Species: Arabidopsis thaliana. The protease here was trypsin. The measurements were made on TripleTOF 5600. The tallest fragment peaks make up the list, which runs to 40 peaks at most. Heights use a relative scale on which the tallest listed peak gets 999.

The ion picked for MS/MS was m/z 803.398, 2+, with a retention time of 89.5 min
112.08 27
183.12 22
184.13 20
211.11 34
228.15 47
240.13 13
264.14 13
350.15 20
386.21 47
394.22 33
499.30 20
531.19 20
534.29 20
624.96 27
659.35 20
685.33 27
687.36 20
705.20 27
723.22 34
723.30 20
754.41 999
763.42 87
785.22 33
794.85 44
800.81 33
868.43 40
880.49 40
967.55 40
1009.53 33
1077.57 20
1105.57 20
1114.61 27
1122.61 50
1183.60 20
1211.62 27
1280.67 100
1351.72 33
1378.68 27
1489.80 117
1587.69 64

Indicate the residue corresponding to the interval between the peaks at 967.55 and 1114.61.
Gap of 147.06 observed, consistent with residue mass 147.07 for phenylalanine (F).

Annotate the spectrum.
228.15 (b2); 386.21 (y3); 394.22 (b4-H3PO4); 499.30 (y4); 685.33 (b7-H3PO4); 754.41 (precursor-H3PO4++); 880.49 (y8); 967.55 (y9); 1009.53 (b10-H3PO4); 1114.61 (y10); 1122.61 (b11-H3PO4); 1183.60 (y11-H3PO4); 1280.67 (y12-H3PO4); 1351.72 (y13-H3PO4)

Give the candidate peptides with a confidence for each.
RAPS[+79.9663]FSGPLNLPNR
Probability: 98%
Close rivals: n/a